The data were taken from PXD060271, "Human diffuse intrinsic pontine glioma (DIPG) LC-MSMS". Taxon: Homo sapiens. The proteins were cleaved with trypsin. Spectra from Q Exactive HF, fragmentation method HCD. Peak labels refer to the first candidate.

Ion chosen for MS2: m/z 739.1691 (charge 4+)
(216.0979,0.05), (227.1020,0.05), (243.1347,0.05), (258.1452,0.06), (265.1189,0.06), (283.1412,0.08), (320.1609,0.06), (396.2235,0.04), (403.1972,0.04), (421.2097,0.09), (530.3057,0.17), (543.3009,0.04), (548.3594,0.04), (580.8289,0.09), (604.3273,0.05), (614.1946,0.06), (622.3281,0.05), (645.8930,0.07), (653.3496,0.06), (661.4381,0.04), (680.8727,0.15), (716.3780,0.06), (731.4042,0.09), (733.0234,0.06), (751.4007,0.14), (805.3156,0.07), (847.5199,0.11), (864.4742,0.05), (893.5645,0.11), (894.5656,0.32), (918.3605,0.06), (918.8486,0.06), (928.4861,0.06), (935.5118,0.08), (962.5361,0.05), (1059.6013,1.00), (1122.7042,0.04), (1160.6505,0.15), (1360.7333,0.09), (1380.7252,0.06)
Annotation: y12 at 1360.7333; y12(2+) at 680.8727; y13(2+) +A at 716.3780; b3 +GLS at 258.1452
ID: GLSQVAVTVQALLELAPPKQQQHQLSAV (toss-up)
Precursor neutral mass: 2952.647 Da